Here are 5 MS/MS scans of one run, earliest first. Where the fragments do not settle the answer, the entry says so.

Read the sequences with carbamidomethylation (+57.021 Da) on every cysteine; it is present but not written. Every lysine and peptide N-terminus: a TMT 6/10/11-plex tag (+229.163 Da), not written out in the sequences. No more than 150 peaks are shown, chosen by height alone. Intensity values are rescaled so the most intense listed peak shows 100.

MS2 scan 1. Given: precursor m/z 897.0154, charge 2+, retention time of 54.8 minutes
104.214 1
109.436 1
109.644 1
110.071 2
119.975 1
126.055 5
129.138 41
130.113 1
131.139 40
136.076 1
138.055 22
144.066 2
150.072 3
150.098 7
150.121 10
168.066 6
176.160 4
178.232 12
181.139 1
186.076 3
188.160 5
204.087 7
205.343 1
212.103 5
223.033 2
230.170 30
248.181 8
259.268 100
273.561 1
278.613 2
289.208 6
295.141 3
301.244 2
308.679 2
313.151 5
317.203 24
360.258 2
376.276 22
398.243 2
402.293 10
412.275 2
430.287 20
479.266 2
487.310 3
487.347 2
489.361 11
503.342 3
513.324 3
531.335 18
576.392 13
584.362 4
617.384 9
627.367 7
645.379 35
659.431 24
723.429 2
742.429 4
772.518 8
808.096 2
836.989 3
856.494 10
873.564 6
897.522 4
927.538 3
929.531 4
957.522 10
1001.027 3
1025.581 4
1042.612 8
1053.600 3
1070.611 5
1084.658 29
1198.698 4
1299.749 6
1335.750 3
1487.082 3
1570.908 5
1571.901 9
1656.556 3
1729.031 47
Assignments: 376.28 y1 +K; 489.36 y2 +I; 576.39 y3 +S; 723.43 y4 +M(+15.99); 317.20 b1 +S; 430.29 b2 +I; 531.34 b3 +T; 645.38 b4 +N; 742.43 b5 +P; 957.52 b7 +NT; 1070.61 b8 +I; 659.43 y4-CH4SO; 772.52 y5-CH4SO; 873.56 y6-CH4SO; 1084.66 y8-CH4SO; 1198.70 y9-CH4SO; 1299.75 y10-CH4SO; 412.28 b2-H2O; 513.32 b3-H2O; 627.37 b4-H2O; 289.21 a1; 402.29 a2; 503.34 a3; 617.38 a4; 929.53 a7; 1042.61 a8; 295.14 internal TNP-H2O; 313.15 internal TNP; 230.17 tag ion; 129.14 reporter; 131.14 reporter
Leading candidate: SITNPNTIM(+15.99)SIK - 99%
Matched intensity: 55% | From protein: Chaperone protein DnaK (dnaK, P17820) | Organism: Bacillus subtilis | Order not shown by the fragments: N6-T7

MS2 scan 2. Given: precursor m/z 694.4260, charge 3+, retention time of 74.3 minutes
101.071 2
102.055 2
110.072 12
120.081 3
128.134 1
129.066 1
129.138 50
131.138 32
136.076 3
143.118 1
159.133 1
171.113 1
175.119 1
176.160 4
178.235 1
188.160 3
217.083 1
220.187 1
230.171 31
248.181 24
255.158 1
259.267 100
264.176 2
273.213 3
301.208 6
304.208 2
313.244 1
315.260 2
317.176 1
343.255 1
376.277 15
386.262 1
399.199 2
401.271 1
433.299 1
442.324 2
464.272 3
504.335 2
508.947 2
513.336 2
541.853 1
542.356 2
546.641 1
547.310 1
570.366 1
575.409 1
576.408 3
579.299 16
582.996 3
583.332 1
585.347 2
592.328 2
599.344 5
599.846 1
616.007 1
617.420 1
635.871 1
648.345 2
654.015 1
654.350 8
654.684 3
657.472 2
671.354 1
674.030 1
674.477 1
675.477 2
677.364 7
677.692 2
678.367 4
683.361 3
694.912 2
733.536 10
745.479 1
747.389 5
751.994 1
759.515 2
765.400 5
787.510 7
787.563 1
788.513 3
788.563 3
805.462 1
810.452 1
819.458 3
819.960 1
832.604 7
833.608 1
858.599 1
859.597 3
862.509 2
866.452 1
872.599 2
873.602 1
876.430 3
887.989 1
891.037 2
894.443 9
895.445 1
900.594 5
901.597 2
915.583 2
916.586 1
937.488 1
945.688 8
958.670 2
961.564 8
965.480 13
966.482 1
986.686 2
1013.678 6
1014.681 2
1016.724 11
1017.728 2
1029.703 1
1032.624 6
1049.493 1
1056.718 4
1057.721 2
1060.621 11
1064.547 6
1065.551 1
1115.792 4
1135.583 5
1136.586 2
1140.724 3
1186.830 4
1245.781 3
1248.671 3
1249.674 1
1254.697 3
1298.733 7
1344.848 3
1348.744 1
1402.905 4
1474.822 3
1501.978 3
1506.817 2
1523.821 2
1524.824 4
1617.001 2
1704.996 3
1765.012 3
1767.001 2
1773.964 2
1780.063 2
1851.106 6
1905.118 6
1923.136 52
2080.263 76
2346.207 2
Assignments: 376.28 y1 +K; 733.54 y2 +K; 832.60 y3 +V; 945.69 y4 +L; 1016.72 y5 +A; 1115.79 y6 +V; 1186.83 y7 +A; 1402.91 y9 +SE; 1501.98 y10 +V; 1617.00 y11 +D; 1780.06 y12 +Y; 301.21 b1 +A; 464.27 b2 +Y; 579.30 b3 +D; 765.40 b5 +VS; 894.44 b6 +E; 965.48 b7 +A; 1064.55 b8 +V; 1135.58 b9 +A; 1248.67 b10 +L; 1705.00 b12 +VK; 747.39 b5-H2O; 876.43 b6-H2O; 273.21 a1; 866.45 a6; 937.49 a7; 2080.26 precursor; 102.06 imm. E; 136.08 imm. Y; 230.17 tag ion; 128.13 reporter; 129.14 reporter; 131.14 reporter; 833.61 y3 iso1; 895.45 b6 iso1; 966.48 b7 iso1; 1017.73 y5 iso1; 1065.55 b8 iso1; 1136.59 b9 iso1; 1249.67 b10 iso1
Leading candidate: AYDVSEAVALVKK picked at isotope +1 - 99%
Matched intensity: 45% | From protein: Large ribosomal subunit protein uL1 (rplA, Q06797) | Organism: Bacillus subtilis | Order not shown by the fragments: none

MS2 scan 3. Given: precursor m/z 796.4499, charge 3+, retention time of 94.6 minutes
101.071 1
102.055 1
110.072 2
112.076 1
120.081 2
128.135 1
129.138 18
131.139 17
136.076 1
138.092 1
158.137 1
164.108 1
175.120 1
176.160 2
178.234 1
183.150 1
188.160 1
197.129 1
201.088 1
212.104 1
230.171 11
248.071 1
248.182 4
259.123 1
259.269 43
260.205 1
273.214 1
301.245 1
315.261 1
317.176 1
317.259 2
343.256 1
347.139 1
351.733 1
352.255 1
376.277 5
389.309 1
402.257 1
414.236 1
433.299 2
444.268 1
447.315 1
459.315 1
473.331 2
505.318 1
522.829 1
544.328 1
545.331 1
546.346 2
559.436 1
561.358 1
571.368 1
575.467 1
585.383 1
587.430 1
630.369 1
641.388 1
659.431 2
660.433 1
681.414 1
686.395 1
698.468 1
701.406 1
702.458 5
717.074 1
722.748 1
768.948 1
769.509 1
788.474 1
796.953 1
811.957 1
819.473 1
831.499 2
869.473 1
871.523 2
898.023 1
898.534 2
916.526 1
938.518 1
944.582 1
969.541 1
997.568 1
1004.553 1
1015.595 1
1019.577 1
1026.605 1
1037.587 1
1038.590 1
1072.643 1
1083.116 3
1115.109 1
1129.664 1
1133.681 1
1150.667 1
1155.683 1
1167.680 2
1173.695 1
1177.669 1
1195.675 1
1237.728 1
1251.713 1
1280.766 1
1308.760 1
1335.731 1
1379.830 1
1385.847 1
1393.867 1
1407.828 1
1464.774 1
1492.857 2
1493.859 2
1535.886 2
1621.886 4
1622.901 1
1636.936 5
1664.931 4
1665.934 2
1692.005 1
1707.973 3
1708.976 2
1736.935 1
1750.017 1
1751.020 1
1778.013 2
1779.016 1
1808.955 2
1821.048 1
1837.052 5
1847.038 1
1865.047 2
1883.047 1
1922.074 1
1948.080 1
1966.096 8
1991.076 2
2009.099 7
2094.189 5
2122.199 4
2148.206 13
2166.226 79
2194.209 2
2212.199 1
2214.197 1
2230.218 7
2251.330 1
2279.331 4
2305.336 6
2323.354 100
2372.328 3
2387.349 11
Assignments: no assignments
Leading candidate: none found

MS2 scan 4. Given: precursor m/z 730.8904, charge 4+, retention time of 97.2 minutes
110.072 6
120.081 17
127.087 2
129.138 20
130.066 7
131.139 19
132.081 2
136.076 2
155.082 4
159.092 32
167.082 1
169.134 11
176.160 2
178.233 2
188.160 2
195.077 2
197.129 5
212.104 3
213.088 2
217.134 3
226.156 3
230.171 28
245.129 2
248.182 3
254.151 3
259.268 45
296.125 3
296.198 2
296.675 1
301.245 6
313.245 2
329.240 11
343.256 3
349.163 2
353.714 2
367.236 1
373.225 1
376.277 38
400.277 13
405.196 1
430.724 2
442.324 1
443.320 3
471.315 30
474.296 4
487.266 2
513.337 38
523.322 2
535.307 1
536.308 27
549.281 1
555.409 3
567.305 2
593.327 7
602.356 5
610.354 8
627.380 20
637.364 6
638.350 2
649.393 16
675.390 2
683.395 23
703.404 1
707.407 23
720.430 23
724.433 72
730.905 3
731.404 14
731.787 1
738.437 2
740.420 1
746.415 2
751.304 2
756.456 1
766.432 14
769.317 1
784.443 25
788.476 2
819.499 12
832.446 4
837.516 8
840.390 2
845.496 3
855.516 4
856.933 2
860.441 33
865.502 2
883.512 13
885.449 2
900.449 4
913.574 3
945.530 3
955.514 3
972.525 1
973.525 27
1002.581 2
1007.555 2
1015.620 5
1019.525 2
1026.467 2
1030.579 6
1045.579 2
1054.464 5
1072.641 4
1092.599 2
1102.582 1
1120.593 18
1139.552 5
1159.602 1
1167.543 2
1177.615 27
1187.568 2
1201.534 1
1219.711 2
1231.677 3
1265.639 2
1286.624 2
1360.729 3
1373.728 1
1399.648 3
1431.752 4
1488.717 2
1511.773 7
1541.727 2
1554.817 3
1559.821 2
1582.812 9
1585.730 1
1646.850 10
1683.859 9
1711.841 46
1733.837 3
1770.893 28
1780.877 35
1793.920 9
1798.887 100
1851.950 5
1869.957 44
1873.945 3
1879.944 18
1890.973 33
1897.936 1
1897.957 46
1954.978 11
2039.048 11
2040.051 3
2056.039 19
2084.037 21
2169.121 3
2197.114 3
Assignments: 376.28 y1 +K; 513.34 y2 +H; 627.38 y3 +N; 724.43 y4 +P; 837.52 y5 +L; 1360.73 y9; 1431.75 y10 +A; 1559.82 y11 +Q; 1646.85 y12 +S; 1793.92 y13 +F; 1890.97 y14 +P; 1019.53 y15(2+) +F; 329.24 b1 +V; 400.28 b2 +A; 471.32 b3 +A; 683.40 b5 +PD; 784.44 b6 +T; 883.51 b7 +V; 1030.58 b8 +F; 1798.89 b15; 1897.96 b16 +V; 2084.04 b17 +W; 2197.11 b18 +L; 610.35 y3-NH3; 707.41 y4-NH3; 1873.95 y14-NH3; 766.43 b6-H2O; 865.50 b7-H2O; 1780.88 b15-H2O; 1879.94 b16-H2O; 301.25 a1; 443.32 a3; 855.52 a7; 1002.58 a8; 1770.89 a15; 1869.96 a16; 2056.04 a17; 2169.12 a18; 212.10 internal PN; 213.09 internal PD; 217.13 internal FP-CO; 245.13 internal FP; 349.16 internal PNH; 110.07 imm. H; 120.08 imm. F; 159.09 imm. W; 230.17 tag ion; 129.14 reporter; 131.14 reporter
Leading candidate: VAAPDTVFPFSQAESVWLPNHK + a sodium ion in place of a proton (+21.982 Da) (site open) - 90%
From protein: Pyruvate dehydrogenase E1 component subunit beta (pdhB, P21882) | Organism: Bacillus subtilis

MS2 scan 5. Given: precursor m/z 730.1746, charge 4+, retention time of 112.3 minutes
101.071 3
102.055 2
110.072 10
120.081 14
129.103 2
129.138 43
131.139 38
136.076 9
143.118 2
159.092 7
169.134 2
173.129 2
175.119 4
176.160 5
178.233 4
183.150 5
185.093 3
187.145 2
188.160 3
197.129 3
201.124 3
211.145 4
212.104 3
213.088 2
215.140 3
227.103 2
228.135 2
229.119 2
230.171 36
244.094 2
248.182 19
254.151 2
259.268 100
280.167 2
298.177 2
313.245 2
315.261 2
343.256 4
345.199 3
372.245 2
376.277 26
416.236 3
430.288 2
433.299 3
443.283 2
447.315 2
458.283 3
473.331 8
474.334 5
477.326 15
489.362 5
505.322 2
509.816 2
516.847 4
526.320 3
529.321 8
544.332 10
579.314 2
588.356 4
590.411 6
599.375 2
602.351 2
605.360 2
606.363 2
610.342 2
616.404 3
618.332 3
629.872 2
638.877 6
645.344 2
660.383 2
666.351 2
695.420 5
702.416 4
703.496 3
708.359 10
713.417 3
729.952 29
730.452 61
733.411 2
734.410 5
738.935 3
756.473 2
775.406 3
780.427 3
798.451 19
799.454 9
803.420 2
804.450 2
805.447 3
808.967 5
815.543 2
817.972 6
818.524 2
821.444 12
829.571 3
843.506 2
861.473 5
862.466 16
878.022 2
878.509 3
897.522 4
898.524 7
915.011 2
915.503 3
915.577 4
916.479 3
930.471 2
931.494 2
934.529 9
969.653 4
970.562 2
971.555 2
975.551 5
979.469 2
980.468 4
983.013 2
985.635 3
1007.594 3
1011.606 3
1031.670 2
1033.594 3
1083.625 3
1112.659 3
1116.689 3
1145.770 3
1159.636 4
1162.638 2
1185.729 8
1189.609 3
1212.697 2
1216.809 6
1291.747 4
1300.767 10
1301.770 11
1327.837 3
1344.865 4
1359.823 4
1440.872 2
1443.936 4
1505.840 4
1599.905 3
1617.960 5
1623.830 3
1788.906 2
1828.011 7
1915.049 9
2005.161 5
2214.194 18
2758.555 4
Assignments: 376.28 y1 +K; 477.33 y2 +T; 590.41 y3 +I; 703.50 y4 +L; 818.52 y5 +D; 878.02 y11(2+); 579.31 b2 +WY; 708.36 b3 +E; 821.44 b4 +L; 934.53 b5 +I; 1033.59 b6 +V; 1162.64 b7 +E; 1915.05 b11; 2214.19 b14 +LAD; 102.06 imm. E; 110.07 imm. H; 136.08 imm. Y; 159.09 imm. W; 230.17 tag ion; 129.14 reporter; 131.14 reporter
Leading candidate: WYELIVEHKEELADLITK picked at isotope +1 - 99%
Matched intensity: 28% | From protein: Succinate-semialdehyde dehydrogenase [NADP(+)] (gabD, P94428) | Organism: Bacillus subtilis | Order not shown by the fragments: W1-Y2, H8-E11, L12-A13

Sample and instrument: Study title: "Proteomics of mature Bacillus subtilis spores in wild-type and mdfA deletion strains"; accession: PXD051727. Organism(s): Bacillus subtilis PY79. Experimental condition: strain: PY79; material: mature spores; extract: high pH reversed-phase peptide fraction; fraction: 6. Protease: trypsin. The mass spectrometer was Orbitrap Fusion.